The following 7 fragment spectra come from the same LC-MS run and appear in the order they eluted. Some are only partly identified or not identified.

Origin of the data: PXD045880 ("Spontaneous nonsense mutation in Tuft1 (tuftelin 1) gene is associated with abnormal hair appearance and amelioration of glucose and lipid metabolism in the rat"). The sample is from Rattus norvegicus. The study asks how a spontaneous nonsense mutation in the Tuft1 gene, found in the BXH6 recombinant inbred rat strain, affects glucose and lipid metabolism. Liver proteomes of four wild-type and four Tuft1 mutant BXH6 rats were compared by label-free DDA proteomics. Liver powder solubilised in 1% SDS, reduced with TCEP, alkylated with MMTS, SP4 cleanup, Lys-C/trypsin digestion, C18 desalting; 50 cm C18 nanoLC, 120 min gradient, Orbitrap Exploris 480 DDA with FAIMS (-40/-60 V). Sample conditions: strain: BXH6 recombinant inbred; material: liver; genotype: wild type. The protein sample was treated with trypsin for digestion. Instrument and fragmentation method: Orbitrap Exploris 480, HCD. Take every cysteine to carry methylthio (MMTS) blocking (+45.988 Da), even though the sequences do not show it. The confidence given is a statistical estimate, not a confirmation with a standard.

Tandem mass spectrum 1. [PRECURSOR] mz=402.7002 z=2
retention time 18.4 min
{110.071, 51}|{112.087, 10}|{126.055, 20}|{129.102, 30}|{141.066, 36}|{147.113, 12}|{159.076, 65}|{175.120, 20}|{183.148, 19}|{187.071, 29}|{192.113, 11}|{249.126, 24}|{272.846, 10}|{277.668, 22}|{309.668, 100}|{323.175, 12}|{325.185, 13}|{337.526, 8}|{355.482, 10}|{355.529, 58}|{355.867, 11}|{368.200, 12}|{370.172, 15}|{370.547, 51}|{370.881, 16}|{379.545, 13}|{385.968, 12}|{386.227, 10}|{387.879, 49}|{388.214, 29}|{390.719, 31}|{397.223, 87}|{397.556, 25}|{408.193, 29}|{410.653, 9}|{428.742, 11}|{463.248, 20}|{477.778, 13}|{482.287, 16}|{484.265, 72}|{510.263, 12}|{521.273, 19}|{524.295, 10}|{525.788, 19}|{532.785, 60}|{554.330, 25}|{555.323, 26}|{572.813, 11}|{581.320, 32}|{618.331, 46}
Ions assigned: y1-H2O = 129.102; y1 = 147.113; a2 = 159.076; b2 = 187.071; y5-CH4SO^2 = 277.668; y5^2 = 309.668; internal-PIN = 325.185; y3 = 408.193; y4 = 521.273; y5-CH4SO = 554.330; y5 = 618.331
ID: GEPINM[Oxidation]K [uncertain]

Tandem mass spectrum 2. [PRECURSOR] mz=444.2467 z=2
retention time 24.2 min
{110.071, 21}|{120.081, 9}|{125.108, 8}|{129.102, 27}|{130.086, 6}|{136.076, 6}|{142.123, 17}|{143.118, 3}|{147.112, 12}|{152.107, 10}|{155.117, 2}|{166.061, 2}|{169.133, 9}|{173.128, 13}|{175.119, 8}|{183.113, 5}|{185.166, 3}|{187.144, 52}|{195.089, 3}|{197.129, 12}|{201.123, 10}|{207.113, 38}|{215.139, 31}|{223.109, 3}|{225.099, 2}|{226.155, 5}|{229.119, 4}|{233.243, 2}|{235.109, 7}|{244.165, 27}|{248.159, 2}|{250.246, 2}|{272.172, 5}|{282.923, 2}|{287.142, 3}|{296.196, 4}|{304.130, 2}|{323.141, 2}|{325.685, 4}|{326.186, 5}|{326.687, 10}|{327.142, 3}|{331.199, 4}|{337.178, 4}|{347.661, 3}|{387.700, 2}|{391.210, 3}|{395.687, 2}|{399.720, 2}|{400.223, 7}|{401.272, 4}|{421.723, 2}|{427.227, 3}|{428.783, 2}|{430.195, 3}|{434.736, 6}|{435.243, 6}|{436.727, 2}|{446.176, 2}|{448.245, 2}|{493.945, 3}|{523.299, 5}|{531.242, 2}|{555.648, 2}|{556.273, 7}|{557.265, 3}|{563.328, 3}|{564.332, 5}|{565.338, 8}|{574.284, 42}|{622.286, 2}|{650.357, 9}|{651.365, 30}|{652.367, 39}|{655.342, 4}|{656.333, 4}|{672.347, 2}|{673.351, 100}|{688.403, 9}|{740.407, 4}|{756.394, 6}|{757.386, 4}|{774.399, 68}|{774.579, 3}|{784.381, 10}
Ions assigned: y1-H2O = 129.102; y1-NH3 = 130.086; y1 = 147.112; internal-TV-CO = 173.128; internal-TV-H2O = 183.113; a2 = 187.144; b2-H2O = 197.129; internal-TV = 201.123; b2 = 215.139; y2-H2O = 226.155; internal-VE = 229.119; y2 = 244.165; b3-H2O = 296.196; y3 = 331.199; y6^2 = 337.178; y7^2 = 387.700; y4-H2O = 427.227; internal-VENS = 430.195; prec-H2O^2 = 435.243; y5-H2O = 556.273; y5 = 574.284; y6-H2O = 655.342; y6 = 673.351; y7-H2O = 756.394; y7 = 774.399
ID: LTVENSPK [probable]
Calculated monoisotopic mass: 886.4760 Da
Share of listed intensity explained: 55%
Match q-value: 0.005
Stretches of unproven order: E4-N5

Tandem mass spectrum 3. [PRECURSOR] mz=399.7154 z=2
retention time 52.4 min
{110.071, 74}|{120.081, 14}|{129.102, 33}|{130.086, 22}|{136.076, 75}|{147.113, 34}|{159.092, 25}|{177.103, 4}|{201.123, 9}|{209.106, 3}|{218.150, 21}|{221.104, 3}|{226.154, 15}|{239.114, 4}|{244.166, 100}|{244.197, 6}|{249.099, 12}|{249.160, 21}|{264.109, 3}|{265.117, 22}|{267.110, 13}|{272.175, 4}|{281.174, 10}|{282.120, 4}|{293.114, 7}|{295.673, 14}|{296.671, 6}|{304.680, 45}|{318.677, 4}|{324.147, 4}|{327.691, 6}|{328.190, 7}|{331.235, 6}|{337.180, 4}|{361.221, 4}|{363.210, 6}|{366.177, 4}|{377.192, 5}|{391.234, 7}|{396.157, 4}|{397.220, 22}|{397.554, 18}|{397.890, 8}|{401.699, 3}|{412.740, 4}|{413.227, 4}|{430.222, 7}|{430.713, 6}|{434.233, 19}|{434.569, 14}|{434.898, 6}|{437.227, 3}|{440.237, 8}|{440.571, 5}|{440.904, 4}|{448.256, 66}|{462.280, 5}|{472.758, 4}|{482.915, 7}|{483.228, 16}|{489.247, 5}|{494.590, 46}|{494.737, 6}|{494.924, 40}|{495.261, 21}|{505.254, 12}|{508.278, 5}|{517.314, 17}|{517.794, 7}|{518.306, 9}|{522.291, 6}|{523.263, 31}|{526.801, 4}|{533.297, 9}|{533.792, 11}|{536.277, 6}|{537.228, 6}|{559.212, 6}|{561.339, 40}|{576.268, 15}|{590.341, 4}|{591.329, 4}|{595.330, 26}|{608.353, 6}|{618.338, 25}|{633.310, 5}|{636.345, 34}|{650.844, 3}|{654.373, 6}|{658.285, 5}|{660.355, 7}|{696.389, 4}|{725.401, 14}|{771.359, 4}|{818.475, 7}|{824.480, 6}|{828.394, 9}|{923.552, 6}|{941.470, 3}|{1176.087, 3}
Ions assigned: -
ID: no peptide assigned

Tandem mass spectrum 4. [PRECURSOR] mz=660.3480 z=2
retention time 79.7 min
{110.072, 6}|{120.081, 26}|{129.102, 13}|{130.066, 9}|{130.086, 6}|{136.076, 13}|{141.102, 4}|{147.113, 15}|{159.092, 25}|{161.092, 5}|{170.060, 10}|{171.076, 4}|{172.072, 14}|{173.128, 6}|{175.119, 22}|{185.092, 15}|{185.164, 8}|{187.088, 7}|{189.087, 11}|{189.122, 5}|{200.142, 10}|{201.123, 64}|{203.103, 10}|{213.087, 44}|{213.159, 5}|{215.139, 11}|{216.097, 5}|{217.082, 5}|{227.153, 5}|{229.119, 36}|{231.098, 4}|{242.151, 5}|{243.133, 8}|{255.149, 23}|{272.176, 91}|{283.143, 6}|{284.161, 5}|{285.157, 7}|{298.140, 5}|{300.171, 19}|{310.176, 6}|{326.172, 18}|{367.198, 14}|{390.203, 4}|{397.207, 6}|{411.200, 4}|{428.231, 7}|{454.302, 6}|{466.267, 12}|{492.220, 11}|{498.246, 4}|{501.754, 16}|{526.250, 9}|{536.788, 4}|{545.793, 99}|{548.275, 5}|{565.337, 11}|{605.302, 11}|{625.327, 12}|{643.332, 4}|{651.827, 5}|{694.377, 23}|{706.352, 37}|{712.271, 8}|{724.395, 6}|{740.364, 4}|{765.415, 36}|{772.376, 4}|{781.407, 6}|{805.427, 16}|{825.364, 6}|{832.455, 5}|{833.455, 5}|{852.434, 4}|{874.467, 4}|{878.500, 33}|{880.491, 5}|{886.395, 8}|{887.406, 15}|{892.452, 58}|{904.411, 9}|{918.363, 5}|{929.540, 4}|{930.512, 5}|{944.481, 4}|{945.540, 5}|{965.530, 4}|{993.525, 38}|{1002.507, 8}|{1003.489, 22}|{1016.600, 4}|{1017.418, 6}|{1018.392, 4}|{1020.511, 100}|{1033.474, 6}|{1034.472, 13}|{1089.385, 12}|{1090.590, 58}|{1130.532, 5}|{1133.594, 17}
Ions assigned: y1-H2O = 129.102; y1-NH3 = 130.086; immonium Y = 136.076; y1 = 147.113; a2 = 201.123; b2 = 229.119; y2 = 310.176; b3 = 326.172; y3 = 367.198; internal-PDLA = 397.207; y4 = 466.267; internal-PDLAE = 526.250; y10-H2O^2 = 536.788; y10^2 = 545.793; y5 = 565.337; y6 = 694.377; y7 = 765.415; y8 = 878.500; y9 = 993.525
ID: VEPDLAEVVGYK with an M+1 precursor [probable]
Calculated monoisotopic mass: 1317.6816 Da
Share of listed intensity explained: 31%
Stretches of unproven order: V1-E2

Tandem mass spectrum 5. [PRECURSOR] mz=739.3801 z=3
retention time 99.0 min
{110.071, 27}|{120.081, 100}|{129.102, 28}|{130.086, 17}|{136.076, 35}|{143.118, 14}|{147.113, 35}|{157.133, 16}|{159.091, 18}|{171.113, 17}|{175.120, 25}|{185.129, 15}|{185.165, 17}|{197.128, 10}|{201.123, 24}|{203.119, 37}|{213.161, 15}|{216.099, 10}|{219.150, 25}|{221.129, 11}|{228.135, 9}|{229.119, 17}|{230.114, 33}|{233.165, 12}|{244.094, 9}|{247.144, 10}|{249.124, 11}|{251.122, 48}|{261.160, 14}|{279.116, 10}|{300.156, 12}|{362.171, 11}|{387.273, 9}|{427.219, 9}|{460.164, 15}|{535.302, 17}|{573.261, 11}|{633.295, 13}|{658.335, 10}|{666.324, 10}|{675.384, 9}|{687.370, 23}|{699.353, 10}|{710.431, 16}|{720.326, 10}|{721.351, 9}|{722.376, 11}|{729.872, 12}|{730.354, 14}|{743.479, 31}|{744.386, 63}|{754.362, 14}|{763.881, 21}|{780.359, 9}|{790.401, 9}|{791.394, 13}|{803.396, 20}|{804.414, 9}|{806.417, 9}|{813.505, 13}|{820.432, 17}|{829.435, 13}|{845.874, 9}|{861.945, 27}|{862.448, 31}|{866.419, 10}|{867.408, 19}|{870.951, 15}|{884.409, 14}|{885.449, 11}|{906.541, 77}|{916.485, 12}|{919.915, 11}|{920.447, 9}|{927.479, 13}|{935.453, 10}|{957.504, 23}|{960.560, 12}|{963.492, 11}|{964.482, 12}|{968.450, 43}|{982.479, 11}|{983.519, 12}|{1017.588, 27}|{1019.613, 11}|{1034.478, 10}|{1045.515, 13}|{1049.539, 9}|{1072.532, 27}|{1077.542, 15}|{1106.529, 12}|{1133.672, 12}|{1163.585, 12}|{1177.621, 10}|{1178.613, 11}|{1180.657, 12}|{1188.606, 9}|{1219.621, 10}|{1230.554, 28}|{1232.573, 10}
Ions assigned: immonium F = 120.081; y1-H2O = 129.102; y1-NH3 = 130.086; y1 = 147.113; b2 = 230.114; internal-PTLD = 427.219; y6 = 687.370; y7 = 744.386; b7 = 803.396; b8 = 916.485; y10 = 957.504; b9 = 1045.515; y11 = 1072.532
ID: TQFPTLDIEVDGGVGPDTVQK [probable]
Calculated monoisotopic mass: 2215.1008 Da
Share of listed intensity explained: 23%
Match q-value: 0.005
Source protein: Ribulose-phosphate 3-epimerase (Rpe, A0A8I6GEB4)
Residues: 196-216
Stretches of unproven order: T1-Q2, F3-D7, G12-V14, P16-Q20

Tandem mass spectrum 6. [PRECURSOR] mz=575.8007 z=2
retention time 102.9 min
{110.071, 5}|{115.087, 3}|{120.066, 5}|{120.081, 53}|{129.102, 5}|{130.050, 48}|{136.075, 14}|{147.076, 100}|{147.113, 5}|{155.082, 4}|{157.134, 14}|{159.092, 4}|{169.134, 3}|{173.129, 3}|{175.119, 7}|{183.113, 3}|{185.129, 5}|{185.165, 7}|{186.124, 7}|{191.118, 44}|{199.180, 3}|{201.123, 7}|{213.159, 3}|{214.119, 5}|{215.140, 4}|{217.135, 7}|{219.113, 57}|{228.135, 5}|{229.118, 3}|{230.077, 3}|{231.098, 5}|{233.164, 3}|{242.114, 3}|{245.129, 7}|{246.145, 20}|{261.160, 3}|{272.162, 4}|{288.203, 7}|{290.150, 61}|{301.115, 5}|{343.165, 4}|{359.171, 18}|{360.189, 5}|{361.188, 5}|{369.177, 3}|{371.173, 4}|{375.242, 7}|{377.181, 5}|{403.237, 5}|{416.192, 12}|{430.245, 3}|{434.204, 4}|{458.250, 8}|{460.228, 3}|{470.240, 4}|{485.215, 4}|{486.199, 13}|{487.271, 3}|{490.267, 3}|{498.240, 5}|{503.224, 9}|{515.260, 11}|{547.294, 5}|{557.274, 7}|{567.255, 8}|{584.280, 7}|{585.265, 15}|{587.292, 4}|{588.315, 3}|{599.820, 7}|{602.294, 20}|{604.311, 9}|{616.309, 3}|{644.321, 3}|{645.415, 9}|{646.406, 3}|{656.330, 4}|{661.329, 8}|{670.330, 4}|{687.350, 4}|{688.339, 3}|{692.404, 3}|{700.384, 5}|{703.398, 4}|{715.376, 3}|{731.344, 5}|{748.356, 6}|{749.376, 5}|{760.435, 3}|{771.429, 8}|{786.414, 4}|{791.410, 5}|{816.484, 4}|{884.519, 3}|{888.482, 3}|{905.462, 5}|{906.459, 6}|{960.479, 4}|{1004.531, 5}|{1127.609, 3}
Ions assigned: -
ID: unassigned

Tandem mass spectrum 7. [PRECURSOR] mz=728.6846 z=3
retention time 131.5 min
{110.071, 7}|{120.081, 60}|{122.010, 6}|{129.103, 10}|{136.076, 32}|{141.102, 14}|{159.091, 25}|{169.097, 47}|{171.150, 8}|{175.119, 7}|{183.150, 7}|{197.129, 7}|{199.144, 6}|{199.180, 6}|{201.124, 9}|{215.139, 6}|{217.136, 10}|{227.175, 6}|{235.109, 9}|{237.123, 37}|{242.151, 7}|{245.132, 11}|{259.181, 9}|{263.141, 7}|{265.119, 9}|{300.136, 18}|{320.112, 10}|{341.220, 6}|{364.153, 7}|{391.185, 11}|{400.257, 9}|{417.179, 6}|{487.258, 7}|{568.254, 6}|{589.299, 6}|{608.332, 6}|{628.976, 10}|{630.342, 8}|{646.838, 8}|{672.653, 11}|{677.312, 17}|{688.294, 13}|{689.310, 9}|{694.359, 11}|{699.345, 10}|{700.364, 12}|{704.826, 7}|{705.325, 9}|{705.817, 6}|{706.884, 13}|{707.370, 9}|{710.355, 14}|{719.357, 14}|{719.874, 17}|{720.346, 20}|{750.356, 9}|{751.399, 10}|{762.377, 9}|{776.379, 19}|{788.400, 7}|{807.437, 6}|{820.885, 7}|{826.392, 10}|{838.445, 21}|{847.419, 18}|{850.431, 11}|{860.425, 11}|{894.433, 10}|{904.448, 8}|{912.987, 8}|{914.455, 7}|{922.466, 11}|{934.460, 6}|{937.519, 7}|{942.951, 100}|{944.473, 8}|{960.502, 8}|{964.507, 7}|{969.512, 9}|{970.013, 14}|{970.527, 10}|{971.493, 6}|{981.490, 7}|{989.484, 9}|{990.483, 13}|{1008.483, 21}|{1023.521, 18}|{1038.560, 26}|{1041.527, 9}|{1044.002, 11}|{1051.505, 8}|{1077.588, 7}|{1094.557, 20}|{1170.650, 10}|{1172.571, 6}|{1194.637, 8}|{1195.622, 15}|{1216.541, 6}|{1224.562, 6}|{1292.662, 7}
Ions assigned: y1-H2O = 129.103; immonium Y = 136.076; a2 = 171.150; b2 = 199.144; y6 = 677.312; y7 = 776.379; y16^2 = 826.392; y8 = 847.419; y9 = 960.502
ID: VVYGGGAAEISCALAVSQEADK [probable]
Calculated monoisotopic mass: 2183.0239 Da
Share of listed intensity explained: 10%
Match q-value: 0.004
Source protein: T-complex protein 1 subunit epsilon (Cct5, Q68FQ0)
Residues: 418-439
Stretches of unproven order: Y3-G6, A7-A13, S17-K22
Likely co-fragmented peptide: DFTATDLTEFAAR, 2+, precursor 729.35. Ions: y1 = 175.119; b3 = 364.153; y6 = 694.359; y7 = 807.437; y8 = 922.466; y9 = 1023.521; y10 = 1094.557